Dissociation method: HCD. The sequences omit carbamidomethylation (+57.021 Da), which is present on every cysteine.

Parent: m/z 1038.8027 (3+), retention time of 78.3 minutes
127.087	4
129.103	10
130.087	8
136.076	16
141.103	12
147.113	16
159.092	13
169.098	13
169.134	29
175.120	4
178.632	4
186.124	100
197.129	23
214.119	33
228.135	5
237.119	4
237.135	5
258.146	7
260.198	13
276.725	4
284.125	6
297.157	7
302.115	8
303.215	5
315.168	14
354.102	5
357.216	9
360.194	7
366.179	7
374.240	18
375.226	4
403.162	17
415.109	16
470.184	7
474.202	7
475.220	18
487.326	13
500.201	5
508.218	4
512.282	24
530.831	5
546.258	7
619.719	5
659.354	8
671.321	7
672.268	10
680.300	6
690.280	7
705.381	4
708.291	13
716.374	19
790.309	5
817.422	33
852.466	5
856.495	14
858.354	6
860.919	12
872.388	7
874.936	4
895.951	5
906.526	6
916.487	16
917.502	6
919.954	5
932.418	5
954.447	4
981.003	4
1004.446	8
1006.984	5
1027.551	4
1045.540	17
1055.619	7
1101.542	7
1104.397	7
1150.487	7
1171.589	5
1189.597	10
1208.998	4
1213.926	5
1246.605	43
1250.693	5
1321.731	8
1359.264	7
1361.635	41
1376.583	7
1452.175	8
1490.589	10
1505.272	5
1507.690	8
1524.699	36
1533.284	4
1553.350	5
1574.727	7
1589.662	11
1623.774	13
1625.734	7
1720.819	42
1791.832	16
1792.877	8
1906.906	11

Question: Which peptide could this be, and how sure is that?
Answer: NVTSDGM(ox)SLTWDAPVYDGGSEVTGFHVEK (0.99)

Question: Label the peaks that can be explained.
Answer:
* 129.10 = y1-H2O
* 130.09 = y1-NH3
* 136.08 = immonium Y
* 141.10 = internal AP-CO
* 147.11 = y1
* 159.09 = immonium W
* 169.10 = internal AP
* 169.13 = internal PV-CO
* 186.12 = a2
* 197.13 = internal PV
* 214.12 = b2
* 237.14 = internal HV
* 258.15 = y2-H2O
* 284.13 = internal DAP
* 297.16 = b3-H2O
* 302.12 = internal WD
* 315.17 = b3
* 357.22 = y3-H2O
* 360.19 = internal PVY
* 366.18 = internal HVE
* 375.23 = y3
* 403.16 = internal TWD
* 474.20 = internal TWDA
* 475.22 = internal PVYD
* 500.20 = b5-NH3
* 512.28 = y4
* 659.35 = y5
* 716.37 = y6
* 790.31 = b8-H2O
* 817.42 = y7
* 860.92 = y16^2
* 916.49 = y8
* 1004.45 = b10-H2O
* 1045.54 = y9
* 1171.59 = y11-H2O
* 1189.60 = y11
* 1246.61 = y12
* 1361.64 = y13
* 1376.58 = b13-H2O
* 1507.69 = y14-NH3
* 1524.70 = y14
* 1623.77 = y15
* 1720.82 = y16
* 1791.83 = y17
* 1906.91 = y18

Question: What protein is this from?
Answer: Titin (TTN, Q8WZ42), residues 28694 to 28722.

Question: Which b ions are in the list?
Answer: b2 and b3.

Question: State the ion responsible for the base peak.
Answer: It is a2 at m/z 186.124: the first 2 residues (NV), charge 1+, minus CO.

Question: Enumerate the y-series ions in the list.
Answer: y1, y3, y4, y5, y6, y7, y8, y9, y11, y12, y13, y14, y15, y16, y17 and y18.